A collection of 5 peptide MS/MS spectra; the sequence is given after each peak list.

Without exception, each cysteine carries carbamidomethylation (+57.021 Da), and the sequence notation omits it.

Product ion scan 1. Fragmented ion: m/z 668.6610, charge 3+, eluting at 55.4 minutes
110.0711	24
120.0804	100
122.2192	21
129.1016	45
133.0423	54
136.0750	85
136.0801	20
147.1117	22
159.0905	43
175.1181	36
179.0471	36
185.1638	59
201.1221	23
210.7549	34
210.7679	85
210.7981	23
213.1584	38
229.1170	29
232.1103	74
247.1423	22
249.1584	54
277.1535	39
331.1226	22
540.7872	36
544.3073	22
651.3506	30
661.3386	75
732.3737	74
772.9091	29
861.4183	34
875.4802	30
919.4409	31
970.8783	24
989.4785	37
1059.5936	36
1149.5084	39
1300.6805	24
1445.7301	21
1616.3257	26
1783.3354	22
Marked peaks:
133.0423,immonium C(cam)
175.1181,y1
201.1221,b2
331.1226,internal SGAD
661.3386,y6
732.3737,y7
861.4183,y8
989.4785,y9
1149.5084,y10
Candidate sequences:
1) ISGADINAICQEAGMQAVR, 0.90
Chemical formula: C81H138N26O29S2 | Precursor mass error: +2.4 ppm | Intensity explained: 25% | Backbone bonds with an ion: 7 of 18 | Residues the ladder does not order: I1-S2, G3-I9, G14-V18

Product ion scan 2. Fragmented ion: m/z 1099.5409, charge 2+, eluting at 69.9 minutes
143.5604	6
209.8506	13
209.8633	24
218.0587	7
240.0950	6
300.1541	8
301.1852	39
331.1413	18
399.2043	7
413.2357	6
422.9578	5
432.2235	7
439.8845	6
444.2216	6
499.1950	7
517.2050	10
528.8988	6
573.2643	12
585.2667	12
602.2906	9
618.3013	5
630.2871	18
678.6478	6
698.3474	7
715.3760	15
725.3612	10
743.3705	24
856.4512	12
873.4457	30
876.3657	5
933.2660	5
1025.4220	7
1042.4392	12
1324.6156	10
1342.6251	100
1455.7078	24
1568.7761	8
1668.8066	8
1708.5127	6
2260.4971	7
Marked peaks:
218.0587,b2
300.1541,internal LGE
301.1852,y3
331.1413,b3
399.2043,internal IMPG
413.2357,internal LGEL
432.2235,y4
499.1950,b5-H2O
517.2050,b5
573.2643,internal PGSSIM
602.2906,a6
630.2871,b6
715.3760,a7
725.3612,b7-H2O
743.3705,b7
856.4512,b8
873.4457,y9
1324.6156,y13-H2O
1342.6251,y13
1455.7078,y14
1568.7761,y15
Candidate sequences:
1) CGLGELLLPENEPGSSIMPGK, 0.90
Chemical formula: C94H156N24O32S2 | Precursor mass error: -3.9 ppm | Intensity explained: 72% | Backbone bonds with an ion: 9 of 20 | Residues the ladder does not order: C1-G2, G4-E5, P9-E12, P13-I17, P19-K21

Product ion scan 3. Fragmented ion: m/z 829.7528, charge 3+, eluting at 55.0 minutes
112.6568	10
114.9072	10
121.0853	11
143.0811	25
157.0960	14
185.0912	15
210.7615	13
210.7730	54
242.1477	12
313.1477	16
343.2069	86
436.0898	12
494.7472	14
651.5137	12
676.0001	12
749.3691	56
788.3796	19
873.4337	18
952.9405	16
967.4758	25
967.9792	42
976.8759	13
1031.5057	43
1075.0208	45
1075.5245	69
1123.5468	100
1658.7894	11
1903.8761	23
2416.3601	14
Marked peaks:
143.0811,b2
157.0960,internal PS-CO
185.0912,internal PS
242.1477,b3
313.1477,internal PSGA
343.2069,y3
749.3691,y21^3
788.3796,y13^2
873.4337,y15^2
967.4758,y17^2
967.9792,y17^2 isotope
1031.5057,y19^2
1075.0208,y20^2
1075.5245,b12
1123.5468,y21^2
Candidate sequences:
1) AAVPSGASTGIYEALELRDQDPAR, 0.90
Chemical formula: C106H171N31O38 | Precursor mass error: -1.4 ppm | Intensity explained: 72% | Backbone bonds with an ion: 9 of 23 | Residues the ladder does not order: G6-A7, S8-T9, G10-I11, E13-D21, P22-R24

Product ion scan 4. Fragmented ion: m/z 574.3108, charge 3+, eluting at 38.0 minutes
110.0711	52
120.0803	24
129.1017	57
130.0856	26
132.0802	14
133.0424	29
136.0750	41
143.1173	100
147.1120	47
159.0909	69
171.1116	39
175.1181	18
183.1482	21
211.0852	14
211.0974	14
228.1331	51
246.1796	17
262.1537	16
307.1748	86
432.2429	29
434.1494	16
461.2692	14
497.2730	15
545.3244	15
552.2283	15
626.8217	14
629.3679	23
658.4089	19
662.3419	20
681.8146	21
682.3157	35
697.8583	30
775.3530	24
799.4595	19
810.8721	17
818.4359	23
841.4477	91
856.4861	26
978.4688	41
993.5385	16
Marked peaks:
110.0711,immonium H
129.1017,y1-H2O
130.0856,y1-NH3
133.0424,immonium C(cam)
147.1120,y1
228.1331,b3
461.2692,y4
497.2730,y10^2
626.8217,y12^2
662.3419,y13^2
697.8583,y14^2
799.4595,y8
856.4861,y9
993.5385,y10
Candidate sequences:
1) GGIVAAVCHGPAGIVNTK, 0.99
Chemical formula: C74H125N23O22S | Precursor mass error: +0.9 ppm | Intensity explained: 33% | Backbone bonds with an ion: 9 of 17 | Residues the ladder does not order: G1-I3, V7-C8, P11-I14, V15-T17

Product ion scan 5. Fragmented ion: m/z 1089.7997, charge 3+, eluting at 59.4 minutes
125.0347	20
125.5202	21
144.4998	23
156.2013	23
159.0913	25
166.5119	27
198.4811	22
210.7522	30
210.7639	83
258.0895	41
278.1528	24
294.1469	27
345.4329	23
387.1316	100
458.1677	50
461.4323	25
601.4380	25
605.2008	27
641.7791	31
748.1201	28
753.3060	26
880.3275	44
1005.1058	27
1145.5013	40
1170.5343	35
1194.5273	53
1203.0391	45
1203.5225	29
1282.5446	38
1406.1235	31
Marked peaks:
258.0895,b2
278.1528,y2
387.1316,b3
458.1677,b4
605.2008,b5
641.7791,y10^2
880.3275,b7
1145.5013,y9
1194.5273,y21^2
1282.5446,y10
Candidate sequences:
1) CPEAM[+15.9949]FQPSFLGM[+15.9949]ESAGIHETCYNSIMK, 0.90
Chemical formula: C139H211N35O46S5 | Precursor mass error: -2.4 ppm | Intensity explained: 43% | Backbone bonds with an ion: 8 of 27 | Residues the ladder does not order: C1-P2, F6-Q7, P8-I18, E20-I26, M27-K28

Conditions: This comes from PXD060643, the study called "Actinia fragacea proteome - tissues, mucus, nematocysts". Species sampled: Actinia fragacea. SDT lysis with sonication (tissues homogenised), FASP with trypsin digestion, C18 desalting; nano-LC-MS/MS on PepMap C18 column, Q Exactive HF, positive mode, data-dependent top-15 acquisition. Proteins were cut into peptides with trypsin. Analysis was carried out on Q Exactive HF.